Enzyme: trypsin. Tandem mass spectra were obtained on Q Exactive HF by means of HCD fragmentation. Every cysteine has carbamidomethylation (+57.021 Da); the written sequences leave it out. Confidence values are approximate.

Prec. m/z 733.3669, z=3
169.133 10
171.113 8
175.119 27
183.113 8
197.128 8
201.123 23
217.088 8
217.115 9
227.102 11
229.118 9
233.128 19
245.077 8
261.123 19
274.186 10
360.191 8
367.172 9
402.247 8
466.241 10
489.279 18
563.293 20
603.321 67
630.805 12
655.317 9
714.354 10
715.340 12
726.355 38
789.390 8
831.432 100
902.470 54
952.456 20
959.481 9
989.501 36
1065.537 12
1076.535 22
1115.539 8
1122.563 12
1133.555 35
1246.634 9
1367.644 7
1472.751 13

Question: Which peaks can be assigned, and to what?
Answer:
- y1 +R, 175.119
- y2 +V, 274.186
- y3 +Q, 402.247
- y4 +S, 489.279
- y5 +N, 603.321
- y7 +VE, 831.432
- y8 +A, 902.470
- y9 +S, 989.501
- y10 +S, 1076.535
- y11 +G, 1133.555
- y12 +L, 1246.634
- b2 +YP, 261.123
- b3 +V, 360.191
- b6 +SAH, 655.317
- b7 +A, 726.355
- b9 +PE, 952.456
- b10 +L, 1065.537
- b11 +G, 1122.563
- y6-18, 714.354
- y6-17, 715.340
- y11-18, 1115.539
- b16-18^2+, 789.390
- a2, 233.128
- int. PV-28, 169.133
- int. LG, 171.113
- int. PV, 197.128
- int. VE-28, 201.123
- int. PE, 227.102
- int. VE, 229.118
- int. SAHA, 367.172
- int. PVSAHA, 563.293

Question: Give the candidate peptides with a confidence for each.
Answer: YPVSAHAPELGSSAVENSQVR - 99%

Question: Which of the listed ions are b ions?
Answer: b2, b3, b6, b7, b9, b10 and b11.

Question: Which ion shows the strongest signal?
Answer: Peak at m/z 831.432, assigned y7: the last 7 residues (VENSQVR), charge 1+.

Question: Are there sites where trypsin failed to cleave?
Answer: Count: 0.